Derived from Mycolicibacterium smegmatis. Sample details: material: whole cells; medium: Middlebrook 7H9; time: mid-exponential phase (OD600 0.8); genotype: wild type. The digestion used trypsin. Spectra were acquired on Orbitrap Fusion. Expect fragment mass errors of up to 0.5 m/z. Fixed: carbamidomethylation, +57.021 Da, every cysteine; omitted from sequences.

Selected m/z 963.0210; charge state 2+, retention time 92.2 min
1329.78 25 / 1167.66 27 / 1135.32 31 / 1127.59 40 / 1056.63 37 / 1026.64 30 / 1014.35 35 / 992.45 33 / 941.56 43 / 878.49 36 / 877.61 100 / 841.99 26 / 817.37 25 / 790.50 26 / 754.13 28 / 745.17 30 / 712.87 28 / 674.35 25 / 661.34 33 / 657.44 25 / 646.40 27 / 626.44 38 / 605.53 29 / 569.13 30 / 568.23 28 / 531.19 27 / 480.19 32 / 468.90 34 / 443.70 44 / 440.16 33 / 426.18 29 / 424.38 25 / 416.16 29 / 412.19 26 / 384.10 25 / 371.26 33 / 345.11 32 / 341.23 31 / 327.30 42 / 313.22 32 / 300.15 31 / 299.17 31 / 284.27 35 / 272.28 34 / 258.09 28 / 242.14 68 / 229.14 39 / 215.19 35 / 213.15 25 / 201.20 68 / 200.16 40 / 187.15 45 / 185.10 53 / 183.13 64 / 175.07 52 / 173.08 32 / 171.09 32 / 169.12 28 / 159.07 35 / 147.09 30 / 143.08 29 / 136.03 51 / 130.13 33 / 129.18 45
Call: LGAIVAAMAADPAM[+15.9949]PLAAVR
How sure: confident
Elemental formula: C84H145N23O24S2; Mass error: +0.0 ppm; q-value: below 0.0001
Ion assignments:
m/z 143.08: a2
m/z 171.09: b2
m/z 175.07: y1
m/z 242.14: b3
m/z 327.30: a4 or y3-H2O
m/z 345.11: y3
m/z 416.16: y4
m/z 626.44: y6
m/z 941.56: y9
m/z 1056.63: y10
m/z 1127.59: y11
m/z 1329.78: y13